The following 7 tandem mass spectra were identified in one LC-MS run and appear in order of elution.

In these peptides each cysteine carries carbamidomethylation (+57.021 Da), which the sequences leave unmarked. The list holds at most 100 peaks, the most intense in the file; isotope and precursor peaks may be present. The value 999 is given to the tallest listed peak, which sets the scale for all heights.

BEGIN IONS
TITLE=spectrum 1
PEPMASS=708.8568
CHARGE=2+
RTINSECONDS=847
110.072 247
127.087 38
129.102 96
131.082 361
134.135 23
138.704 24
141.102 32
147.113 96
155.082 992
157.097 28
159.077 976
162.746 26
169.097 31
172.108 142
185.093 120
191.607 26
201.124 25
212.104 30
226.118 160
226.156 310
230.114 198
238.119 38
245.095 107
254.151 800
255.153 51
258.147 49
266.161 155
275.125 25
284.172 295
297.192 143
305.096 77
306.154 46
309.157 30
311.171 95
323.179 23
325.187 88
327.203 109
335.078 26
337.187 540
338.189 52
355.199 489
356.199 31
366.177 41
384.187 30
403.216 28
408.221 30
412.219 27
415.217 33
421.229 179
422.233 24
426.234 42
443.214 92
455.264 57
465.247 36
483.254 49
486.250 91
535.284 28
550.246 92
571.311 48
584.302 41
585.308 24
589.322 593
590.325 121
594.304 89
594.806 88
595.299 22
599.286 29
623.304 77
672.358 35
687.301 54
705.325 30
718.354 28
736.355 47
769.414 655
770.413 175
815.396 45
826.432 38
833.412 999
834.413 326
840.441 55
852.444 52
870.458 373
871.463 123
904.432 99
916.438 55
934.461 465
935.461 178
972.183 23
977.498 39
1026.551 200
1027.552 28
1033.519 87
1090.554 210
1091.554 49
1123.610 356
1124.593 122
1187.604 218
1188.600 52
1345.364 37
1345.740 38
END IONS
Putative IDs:
  SAAPGVTPM(+15.99)PAHHK: 99%
Calculated mass: 1415.6980 Da | Intensity explained: 78%
Fragment annotation: y7 833.412; internal-PG 155.082; b2 159.077; internal-PGV 254.151; y7-64 769.414; y5 589.322; internal-PGVT 355.199; y8 934.461; y8-64 870.458; a2 131.082; y7 iso1 834.413; y2 284.172; H immonium 110.072; y11 1187.604; y10 1090.554; y10-64 1026.551; b3 230.114; y3 421.229; y8 iso1 935.461; y7-64 iso1 770.413; internal-APG 226.118; y2-18 266.161; y8-64 iso1 871.463; y5 iso1 590.325; internal-PM(+15.99) 245.095; y1 147.113; y1-18 129.102; internal-PM(+15.99)PAH 550.246; internal-PAHH 443.214; y11^2 594.304; internal-APGV 325.187; y11^2 iso1 594.806; y9 1033.519; a6 455.264; y8-18 916.438; internal-PM(+15.99)PAHH 687.301; y11 iso1 1188.600; internal-PGV iso1 255.153; b6 483.254; y10 iso1 1091.554; internal-GVT 258.147; y6 736.355; internal-PAH 306.154; b7 584.302; b5-18 366.177; internal-PG-28 127.087; b6-18 465.247; y6-64 672.358; internal-AP-28 141.102; internal-AP 169.097; internal-PGVT iso1 356.199; b5 384.187; b4-18 309.157; b3-18 212.104; internal-PGVTPM(+15.99) 599.286; y10-64 iso1 1027.552; internal-GV 157.097; internal-HH 275.125; internal-VT 201.124; y3 iso1 422.233; b7 iso1 585.308

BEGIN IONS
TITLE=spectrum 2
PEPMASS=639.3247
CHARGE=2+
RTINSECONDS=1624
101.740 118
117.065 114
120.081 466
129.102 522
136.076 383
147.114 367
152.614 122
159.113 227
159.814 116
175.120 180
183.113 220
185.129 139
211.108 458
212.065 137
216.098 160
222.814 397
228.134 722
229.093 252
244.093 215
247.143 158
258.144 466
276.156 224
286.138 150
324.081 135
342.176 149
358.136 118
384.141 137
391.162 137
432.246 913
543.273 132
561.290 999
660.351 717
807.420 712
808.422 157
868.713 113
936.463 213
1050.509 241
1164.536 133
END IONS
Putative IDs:
  INNEFVEGVEK: 99%
Calculated mass: 1276.6299 Da | Intensity explained: 78%
Fragment annotation: y5 561.290; y4 432.246; b2 228.134; y6 660.351; y7 807.420; y1-18 129.102; y2-18 258.144; F immonium 120.081; b2-17 211.108; y1 147.114; internal-NN 229.093; y9 1050.509; y2 276.156; internal-NE 244.093; y8 936.463; internal-NE-28 216.098; internal-FV 247.143; y7 iso1 808.422; internal-VEG 286.138; b3 342.176; internal-NEF 391.162; y10 1164.536; y5-18 543.273; internal-NNE 358.136

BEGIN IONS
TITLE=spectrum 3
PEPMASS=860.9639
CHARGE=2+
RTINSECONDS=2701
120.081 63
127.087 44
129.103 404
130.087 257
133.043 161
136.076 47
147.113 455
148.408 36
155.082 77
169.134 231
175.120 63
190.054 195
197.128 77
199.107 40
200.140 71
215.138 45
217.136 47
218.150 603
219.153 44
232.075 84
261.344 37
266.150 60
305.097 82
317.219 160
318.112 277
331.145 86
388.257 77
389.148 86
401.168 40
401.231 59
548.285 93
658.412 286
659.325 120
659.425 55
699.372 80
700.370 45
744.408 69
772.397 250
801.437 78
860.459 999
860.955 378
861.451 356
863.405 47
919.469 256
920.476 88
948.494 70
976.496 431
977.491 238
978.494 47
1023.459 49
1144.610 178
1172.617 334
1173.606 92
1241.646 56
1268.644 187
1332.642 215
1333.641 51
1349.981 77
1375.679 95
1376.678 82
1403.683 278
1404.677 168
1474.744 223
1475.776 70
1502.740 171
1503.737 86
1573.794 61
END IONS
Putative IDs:
  IMREEIFGPVCAVAK with an M+1 precursor: 90%
Calculated mass: 1718.8848 Da | Intensity explained: 60%
Fragment annotation: y2 218.150; y1 147.113; b8 976.496; y1-18 129.103; b10 1172.617; b12 1403.683; y1-17 130.087; b7 919.469; b6 772.397; b8 iso1 977.491; internal-PV-28 169.134; b11 1332.642; b13 1502.740; b12 iso1 1404.677; C(cam) immonium 133.043; y3 317.219; b5 659.325; y5 548.285; y11-17 1173.606; b7 iso1 920.476; internal-VCA 331.145; b13 iso1 1503.737; internal-CA 232.075; y8 801.437; internal-GP 155.082; internal-PV 197.128; y4 388.257; y2-18 200.140; y13 1475.776; y9 948.494; y7 744.408; F immonium 120.081; b14 1573.794; b3 401.231; b11 iso1 1333.641; b8 iso2 978.494; a2 217.136; y2 iso1 219.153; internal-GP-28 127.087

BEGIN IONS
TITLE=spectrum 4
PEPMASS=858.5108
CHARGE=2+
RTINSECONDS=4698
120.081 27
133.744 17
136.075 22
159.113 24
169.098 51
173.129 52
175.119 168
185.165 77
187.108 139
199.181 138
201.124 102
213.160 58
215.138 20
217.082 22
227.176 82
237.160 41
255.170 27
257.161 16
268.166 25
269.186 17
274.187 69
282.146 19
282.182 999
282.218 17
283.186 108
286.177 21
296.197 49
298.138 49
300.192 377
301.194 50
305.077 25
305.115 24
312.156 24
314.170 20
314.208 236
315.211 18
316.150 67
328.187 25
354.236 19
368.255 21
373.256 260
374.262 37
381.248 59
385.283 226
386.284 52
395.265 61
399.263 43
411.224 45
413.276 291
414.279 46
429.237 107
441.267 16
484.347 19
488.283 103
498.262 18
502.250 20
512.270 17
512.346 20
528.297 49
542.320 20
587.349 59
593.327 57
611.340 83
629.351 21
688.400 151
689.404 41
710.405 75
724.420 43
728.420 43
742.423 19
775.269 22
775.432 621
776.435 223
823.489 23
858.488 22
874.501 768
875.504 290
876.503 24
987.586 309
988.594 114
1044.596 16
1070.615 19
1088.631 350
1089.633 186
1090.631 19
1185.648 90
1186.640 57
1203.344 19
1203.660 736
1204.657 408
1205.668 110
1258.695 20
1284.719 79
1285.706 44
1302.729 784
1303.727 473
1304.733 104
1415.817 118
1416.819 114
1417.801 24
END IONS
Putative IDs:
  VSLIVDTLVSTVDVVR with an M+1 precursor: 99%
Calculated mass: 1713.9877 Da | Intensity explained: 92%
Fragment annotation: b3-18 282.182; y12 1302.729; y8 874.501; y11 1203.660; y7 775.432; y12 iso1 1303.727; y11 iso1 1204.657; b3 300.192; y10 1088.631; y9 987.586; b4 413.276; y8 iso1 875.504; y3 373.256; internal-SLI 314.208; a4 385.283; y7 iso1 776.435; y10 iso1 1089.633; y1 175.119; y6 688.400; b2 187.108; internal-LI-28 199.181; y13 1415.817; y13 iso1 1416.819; y9 iso1 988.594; y11 iso2 1205.668; b3-18 iso1 283.186; y8-17^2 429.237; y12 iso2 1304.733; y4 488.283; internal-SL 201.124; y11-18 1185.648; internal-LI 227.176; y12-18 1284.719; internal-IV-28 185.165; b7-18 710.405; y2 274.187; internal-VDT 316.150; b4-18 395.265; y5 587.349; internal-IV 213.160; y11-18^2 593.327; a4 iso1 386.284; internal-SL-28 173.129; b2-18 169.098; b3 iso1 301.194; internal-VDT-18 298.138; internal-SLI-18 296.197; b4 iso1 414.279; y12-17 1285.706; b7 728.420; y6 iso1 689.404; y3 iso1 374.262; internal-IVD 328.187; y8 iso2 876.503; a2 159.113; b8-18 823.489; internal-DT 217.082; b5 512.346; internal-VDV 314.170; internal-TL 215.138; y10-18 1070.615; y10 iso2 1090.631; a5 484.347; internal-SLI iso1 315.211; y2-17 257.161

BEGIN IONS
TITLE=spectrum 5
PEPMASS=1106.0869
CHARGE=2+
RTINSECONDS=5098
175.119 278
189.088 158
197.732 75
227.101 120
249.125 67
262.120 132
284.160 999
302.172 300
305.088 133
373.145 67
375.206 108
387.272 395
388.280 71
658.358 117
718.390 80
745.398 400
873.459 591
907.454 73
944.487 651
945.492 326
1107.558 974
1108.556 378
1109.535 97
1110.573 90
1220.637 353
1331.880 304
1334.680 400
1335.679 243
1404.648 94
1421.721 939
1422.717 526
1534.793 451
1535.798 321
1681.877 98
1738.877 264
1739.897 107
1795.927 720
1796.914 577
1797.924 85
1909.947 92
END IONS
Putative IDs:
  STIIGGFLSNLYAGAGWDVIR with an M+1 precursor: 99%
Calculated mass: 2209.1532 Da | Intensity explained: 72%
Fragment annotation: b3-18 284.160; y13 1421.721; y17 1795.927; y9 944.487; y8 873.459; y13 iso1 1422.717; y14 1534.793; y6 745.398; y12 1334.680; y3 387.272; y11 1220.637; y9 iso1 945.492; y14 iso1 1535.798; b3 302.172; y1 175.119; y16 1738.877; y12 iso1 1335.679; b2 189.088; internal-GGF 262.120; b7-18 658.358; internal-IGGF 375.206; y15 1681.877

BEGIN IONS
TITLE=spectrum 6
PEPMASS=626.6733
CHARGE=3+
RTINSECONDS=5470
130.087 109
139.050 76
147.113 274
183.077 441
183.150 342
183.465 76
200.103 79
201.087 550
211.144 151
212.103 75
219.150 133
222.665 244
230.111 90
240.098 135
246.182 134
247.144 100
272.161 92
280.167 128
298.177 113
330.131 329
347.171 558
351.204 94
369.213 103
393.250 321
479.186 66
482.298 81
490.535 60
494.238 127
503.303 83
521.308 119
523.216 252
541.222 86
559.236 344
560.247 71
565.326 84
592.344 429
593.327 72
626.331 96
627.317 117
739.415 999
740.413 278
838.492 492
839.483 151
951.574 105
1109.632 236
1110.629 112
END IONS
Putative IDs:
  (+27.99)-TAEQTPLSALVFAQFVK: 90%
Calculated mass: 1876.9935 Da | Intensity explained: 80%
Fragment annotation: y6 739.415; internal-FAQ 347.171; b2 201.087; y7 838.492; b2-18 183.077; y5 592.344; b5 559.236; internal-PL-28 183.150; b3 330.131; y3 393.250; y6 iso1 740.413; y1 147.113; y10 1109.632; internal-PL 211.144; y2 246.182; internal-VF-28 219.150; internal-PLS-18 280.167; internal-FAQF 494.238; y4 521.308; internal-PLS 298.177; y10 iso1 1110.629; y1-17 130.087; y8 951.574; internal-PLSA 369.213; internal-VF 247.144; internal-LSA 272.161; b5-18 541.222; internal-PLSAL 482.298; internal-AQ 200.103

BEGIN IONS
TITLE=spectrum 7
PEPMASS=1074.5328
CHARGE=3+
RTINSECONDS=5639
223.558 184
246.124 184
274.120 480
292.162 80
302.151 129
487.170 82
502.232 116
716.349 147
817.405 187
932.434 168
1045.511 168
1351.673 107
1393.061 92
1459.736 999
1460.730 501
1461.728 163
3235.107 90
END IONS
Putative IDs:
  SWLDIDPSSDFSLANIPFGIIDTPEDVTR with an M+1 precursor: 85%
  SWLDIDPSSDFSLAN(+0.98)IPFGIIDTPEDVTR: 5%
Calculated mass: 3219.5612 Da | Intensity explained: 86%
Fragment annotation (top candidate): y13 1459.736; y13 iso1 1460.730; b2 274.120; y7 817.405; a2 246.124; y9 1045.511; y8 932.434; y13 iso2 1461.728; y6 716.349; internal-PFG 302.151; b4 502.232; y25-17^2 1351.673

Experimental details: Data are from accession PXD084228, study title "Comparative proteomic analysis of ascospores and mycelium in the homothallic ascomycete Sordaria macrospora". Sample source (organism): Sordaria macrospora. Digested with trypsin. Setup: Q Exactive HF, HCD.